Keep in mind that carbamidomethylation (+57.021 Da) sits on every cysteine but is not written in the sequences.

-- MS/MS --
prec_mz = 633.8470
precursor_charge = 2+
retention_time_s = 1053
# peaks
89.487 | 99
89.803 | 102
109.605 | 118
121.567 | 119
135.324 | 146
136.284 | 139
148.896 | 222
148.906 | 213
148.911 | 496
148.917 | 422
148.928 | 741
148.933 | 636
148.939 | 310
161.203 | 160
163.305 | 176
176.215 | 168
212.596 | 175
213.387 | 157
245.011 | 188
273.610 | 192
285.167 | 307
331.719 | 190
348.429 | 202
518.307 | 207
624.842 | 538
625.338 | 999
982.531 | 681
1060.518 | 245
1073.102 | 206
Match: QRPIEENKPR
Match confidence: 60%
Not ruled out: another sequence or form 40%
Neutral mass: 1265.679 Da
Fragment annotation:
- b2+, 285.167
- precursor-H2O++, 624.842
- precursor-NH3++, 625.338
- y8+, 982.531

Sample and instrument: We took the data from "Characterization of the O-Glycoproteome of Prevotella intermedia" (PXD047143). Species sampled: Prevotella intermedia ATCC 25611 = DSM 20706. The digesting enzyme was trypsin. Mass spectrometer: Orbitrap Fusion Lumos.